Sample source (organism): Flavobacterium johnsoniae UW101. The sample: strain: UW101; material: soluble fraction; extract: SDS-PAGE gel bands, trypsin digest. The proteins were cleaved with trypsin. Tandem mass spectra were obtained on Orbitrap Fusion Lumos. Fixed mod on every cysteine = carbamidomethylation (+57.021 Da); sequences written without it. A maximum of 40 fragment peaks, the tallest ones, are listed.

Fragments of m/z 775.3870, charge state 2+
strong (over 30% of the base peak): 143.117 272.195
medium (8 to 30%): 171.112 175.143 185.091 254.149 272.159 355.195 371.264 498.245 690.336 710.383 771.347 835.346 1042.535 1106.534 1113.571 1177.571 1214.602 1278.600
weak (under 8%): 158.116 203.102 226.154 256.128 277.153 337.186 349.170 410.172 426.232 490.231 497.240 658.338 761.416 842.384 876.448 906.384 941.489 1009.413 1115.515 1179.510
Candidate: unknown
Measured neutral mass: 1548.759 Da